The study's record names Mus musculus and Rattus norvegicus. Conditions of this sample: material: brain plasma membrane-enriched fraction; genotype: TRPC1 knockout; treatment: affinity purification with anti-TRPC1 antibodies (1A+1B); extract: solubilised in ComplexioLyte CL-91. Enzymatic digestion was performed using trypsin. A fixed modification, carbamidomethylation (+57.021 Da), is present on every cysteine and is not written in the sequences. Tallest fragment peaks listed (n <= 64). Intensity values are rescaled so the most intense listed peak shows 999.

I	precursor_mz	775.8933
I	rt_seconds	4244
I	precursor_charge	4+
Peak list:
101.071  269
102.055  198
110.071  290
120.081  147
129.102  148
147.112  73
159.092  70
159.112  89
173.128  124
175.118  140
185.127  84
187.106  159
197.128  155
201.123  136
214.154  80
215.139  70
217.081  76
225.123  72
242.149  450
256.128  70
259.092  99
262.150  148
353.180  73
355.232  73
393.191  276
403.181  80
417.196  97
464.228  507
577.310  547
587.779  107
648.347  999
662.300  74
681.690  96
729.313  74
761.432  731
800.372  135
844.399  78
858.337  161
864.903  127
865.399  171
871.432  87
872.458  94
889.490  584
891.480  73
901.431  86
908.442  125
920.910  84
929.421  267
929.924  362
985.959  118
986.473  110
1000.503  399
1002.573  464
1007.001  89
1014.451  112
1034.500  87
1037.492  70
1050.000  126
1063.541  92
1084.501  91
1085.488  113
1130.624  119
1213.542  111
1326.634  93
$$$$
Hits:
1. VSSELEQARPQTSGEEELQLQLALAMSR (0.99)
Chemical formula: C129H218N38O48S
Theoretical neutral mass: 3099.5506 Da
Error: -2.1 ppm
Residues the ladder does not order: V1-S2, S3-E4, L5-A8, P10-E16
Labelled peaks:
648.347 y6
761.432 y7
889.490 y8
577.310 y5
464.228 y4
1002.573 y9
242.149 internal LQ
1000.503 b9
929.924 b17++ M+1
393.191 y3
101.071 imm. Q
929.421 b17++
102.055 imm. E
865.399 b16++ M+1
187.106 b2
262.150 y2
175.118 y1
864.903 b16++
1050.000 b19++
1130.624 y10
985.959 b18++
986.473 b18++ M+1
259.092 internal EE
417.196 internal SSEL
872.458 y8-NH3
159.112 a2
920.910 b17-NH3++
185.127 internal LA
403.181 b4
214.154 internal LQ-CO
844.399 b8
217.081 internal SE
355.232 internal LQL
256.128 b3-H2O